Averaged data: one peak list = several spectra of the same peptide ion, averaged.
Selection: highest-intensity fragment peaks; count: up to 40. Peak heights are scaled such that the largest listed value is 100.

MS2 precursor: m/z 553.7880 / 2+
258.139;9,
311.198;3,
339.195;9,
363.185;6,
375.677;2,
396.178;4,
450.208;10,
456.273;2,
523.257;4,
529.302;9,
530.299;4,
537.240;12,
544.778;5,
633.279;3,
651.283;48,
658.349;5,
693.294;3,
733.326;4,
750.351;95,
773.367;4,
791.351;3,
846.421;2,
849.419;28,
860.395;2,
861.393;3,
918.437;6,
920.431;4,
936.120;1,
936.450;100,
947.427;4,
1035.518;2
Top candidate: AVSVVNSSSEK
Est. probability: 99%
PTMs: none; Calculated monoisotopic mass: 1105.5615 Da; Share of listed intensity explained: 86%; Residues whose order the peaks leave open: S9-K11
Annotated peaks:
- 258.139: b3
- 339.195: b4-H2O
- 363.185: y3
- 375.677: y7++
- 450.208: y4
- 456.273: b5
- 537.240: y5
- 544.778: precursor-H2O++
- 633.279: y6-H2O
- 651.283: y6
- 733.326: y7-NH3
- 750.351: y7
- 849.419: y8
- 918.437: y9-H2O
- 936.450: y9
- 1035.518: y10

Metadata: Source organism: Zea mays. Fragmentation technique: CID.